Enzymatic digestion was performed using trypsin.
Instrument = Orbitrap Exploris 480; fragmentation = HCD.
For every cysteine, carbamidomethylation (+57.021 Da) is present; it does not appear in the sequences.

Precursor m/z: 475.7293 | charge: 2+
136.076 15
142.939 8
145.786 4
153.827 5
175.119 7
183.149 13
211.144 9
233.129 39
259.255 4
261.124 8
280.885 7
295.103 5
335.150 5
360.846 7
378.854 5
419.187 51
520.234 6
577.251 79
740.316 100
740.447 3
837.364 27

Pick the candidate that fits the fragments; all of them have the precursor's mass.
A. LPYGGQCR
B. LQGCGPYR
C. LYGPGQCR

A, LPYGGQCR.

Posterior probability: 0.99
Peak assignments:
mz,ion
136.076,imm(Y)
175.119,y1
183.149,a2
211.144,b2
233.129,PY-CO internal
261.124,PY internal
335.150,y2
419.187,y7 2+
520.234,y4
577.251,y5
740.316,y6
837.364,y7